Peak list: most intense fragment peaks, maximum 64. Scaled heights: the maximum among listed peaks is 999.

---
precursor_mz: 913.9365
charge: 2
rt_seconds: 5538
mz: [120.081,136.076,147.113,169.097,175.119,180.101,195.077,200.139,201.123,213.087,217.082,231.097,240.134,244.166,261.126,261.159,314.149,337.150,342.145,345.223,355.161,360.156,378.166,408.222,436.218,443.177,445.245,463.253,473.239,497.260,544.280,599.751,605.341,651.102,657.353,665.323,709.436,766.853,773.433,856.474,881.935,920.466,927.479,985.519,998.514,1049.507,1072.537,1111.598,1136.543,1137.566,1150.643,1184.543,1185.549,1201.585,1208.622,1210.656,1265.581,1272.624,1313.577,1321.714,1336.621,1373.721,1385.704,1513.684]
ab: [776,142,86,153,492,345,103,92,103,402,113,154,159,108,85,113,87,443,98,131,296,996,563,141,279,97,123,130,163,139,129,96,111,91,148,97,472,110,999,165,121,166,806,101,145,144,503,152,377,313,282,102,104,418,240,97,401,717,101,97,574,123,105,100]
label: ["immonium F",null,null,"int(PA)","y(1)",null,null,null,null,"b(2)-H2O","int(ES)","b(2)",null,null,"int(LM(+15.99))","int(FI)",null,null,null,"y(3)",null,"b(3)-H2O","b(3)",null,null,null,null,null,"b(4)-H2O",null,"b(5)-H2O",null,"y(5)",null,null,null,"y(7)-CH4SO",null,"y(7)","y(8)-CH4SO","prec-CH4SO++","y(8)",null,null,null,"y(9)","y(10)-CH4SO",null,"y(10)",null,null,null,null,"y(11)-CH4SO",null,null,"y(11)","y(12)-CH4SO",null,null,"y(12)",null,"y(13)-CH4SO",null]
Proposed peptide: ETFIAESEM(+15.99)PALM(+15.99)GLR (secure)
Formula: C78H127N19O27S2 | Intensity explained: 60% | Measured neutral mass: 1825.858 Da | Order taken from the database: E1-T2, P10-A11, L12-M13, G14-L15

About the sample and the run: Digest: trypsin. Acquired on Q Exactive HF.